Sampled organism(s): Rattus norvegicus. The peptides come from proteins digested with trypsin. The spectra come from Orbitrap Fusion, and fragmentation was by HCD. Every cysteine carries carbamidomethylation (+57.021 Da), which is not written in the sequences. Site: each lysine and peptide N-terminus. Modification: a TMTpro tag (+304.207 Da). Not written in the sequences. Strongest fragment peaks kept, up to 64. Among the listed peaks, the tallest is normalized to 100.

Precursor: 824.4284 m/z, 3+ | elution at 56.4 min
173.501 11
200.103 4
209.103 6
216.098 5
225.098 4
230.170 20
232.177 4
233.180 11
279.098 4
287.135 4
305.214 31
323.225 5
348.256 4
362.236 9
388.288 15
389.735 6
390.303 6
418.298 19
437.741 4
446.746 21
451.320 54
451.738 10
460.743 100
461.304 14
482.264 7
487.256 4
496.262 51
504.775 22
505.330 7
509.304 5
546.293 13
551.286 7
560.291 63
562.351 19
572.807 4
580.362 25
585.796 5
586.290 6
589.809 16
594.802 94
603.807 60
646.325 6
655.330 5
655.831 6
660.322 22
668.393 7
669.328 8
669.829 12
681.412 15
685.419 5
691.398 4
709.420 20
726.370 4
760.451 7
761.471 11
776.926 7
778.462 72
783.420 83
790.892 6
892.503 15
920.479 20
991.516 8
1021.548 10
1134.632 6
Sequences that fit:
1. LSYDHAQSMIENPTEK | 99%
Formula: C95[13C]14H173N23[15N]4O35S; Calculated monoisotopic mass: 2470.2659 Da; Mass error: -1.0 ppm; Share of listed intensity explained: 76%; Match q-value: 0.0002; Protein's organism: Rattus norvegicus; Precursor neutral mass: 2470.263 Da
Fragment ions:
* 200.103 = int(AQ)
* 209.103 = int(HA)
* 216.098 = int(QS)
* 279.098 = int(YD)
* 287.135 = int(AQS)
* 305.214 = cleaved tag
* 389.735 = y4++
* 390.303 = a1
* 418.298 = b1
* 451.320 = y1
* 451.738 = b5-H2O++
* 460.743 = b5++
* 487.256 = b6-H2O++
* 496.262 = b6++
* 505.330 = b2
* 551.286 = b7-H2O++
* 560.291 = b7++
* 562.351 = y2-H2O
* 580.362 = y2
* 594.802 = b8-H2O++
* 603.807 = b8++
* 660.322 = b9-H2O++
* 668.393 = b3
* 669.328 = b9++
* 669.829 = b9++ isotope
* 681.412 = y3
* 760.451 = y4-H2O
* 778.462 = y4
* 783.420 = b4
* 892.503 = y5
* 920.479 = b5
* 991.516 = b6
* 1021.548 = y6
* 1134.632 = y7